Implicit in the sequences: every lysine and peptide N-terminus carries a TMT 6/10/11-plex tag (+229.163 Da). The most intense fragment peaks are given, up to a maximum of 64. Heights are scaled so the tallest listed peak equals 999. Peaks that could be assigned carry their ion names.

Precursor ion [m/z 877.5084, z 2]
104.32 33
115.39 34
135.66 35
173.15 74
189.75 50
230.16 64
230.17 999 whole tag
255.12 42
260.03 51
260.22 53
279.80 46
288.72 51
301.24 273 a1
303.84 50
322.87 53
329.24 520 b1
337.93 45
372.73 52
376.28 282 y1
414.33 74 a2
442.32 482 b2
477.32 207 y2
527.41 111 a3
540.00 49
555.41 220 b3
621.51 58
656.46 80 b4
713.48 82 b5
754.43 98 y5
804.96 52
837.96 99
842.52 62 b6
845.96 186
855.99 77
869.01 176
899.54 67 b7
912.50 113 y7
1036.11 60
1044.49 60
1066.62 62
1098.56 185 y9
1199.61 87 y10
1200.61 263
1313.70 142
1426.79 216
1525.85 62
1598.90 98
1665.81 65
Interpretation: VLLTGEGTGGYTK
Reliability: 99%
Elemental formula: C73[13C]8H134N16[15N]2O24 | Monoisotopic mass: 1753.0027 Da | Mass error: -0.3 ppm | Share of listed intensity explained: 62% | Cleavages seen: 10 of 12 | Species: Canis lupus | Observed mass: 1753.002 Da

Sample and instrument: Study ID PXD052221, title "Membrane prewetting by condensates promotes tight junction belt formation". Sample from Canis lupus familiaris. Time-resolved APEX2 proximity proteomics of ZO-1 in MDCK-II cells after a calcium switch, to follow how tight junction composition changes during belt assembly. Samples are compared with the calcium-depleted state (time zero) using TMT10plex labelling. The protease used was trypsin. Run on Orbitrap Fusion Lumos.